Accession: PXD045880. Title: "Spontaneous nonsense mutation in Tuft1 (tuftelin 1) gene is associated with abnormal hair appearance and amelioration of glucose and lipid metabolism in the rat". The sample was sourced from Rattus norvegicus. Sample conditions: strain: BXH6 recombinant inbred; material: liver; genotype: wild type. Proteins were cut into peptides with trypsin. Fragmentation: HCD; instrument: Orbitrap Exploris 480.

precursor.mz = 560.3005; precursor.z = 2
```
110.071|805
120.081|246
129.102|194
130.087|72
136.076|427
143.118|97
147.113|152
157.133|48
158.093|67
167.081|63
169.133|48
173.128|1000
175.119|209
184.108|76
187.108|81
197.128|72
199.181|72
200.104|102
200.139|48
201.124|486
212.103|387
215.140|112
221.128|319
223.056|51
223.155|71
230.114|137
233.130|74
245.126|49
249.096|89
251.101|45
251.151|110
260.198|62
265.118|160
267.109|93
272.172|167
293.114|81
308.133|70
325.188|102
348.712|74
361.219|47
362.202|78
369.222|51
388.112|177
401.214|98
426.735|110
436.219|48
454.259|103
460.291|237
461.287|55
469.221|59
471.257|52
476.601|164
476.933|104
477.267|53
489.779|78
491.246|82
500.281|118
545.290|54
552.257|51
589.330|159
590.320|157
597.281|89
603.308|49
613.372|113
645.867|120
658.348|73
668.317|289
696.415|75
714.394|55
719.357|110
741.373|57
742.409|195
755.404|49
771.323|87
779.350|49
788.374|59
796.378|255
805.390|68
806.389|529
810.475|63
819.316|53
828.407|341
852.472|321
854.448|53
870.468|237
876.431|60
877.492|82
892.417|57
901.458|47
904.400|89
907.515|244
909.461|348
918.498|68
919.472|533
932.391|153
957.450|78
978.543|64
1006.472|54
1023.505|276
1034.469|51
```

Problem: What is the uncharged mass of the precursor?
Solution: Evaluating 2 × (m/z − 1.00728) gives 1118.586 Da.

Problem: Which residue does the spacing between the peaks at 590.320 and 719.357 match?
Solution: Peak-to-peak difference 129.037; matches glutamate (E), residue mass 129.043.

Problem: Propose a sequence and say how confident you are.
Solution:
1) SILSEVESQK, 99%

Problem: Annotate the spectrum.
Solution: 173.128 is a2, 919.472 is y8, 806.389 is y7, 201.124 is b2, 129.102 is y1-H2O, 590.320 is y5, 147.113 is y1, 719.357 is y6, 491.246 is y4, 362.202 is y3, 130.087 is y1-NH3, 788.374 is y7-H2O, 901.458 is y8-H2O

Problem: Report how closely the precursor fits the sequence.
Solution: The computed m/z is 560.2982; the error is therefore +4.0 ppm.

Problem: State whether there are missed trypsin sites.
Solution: No, none.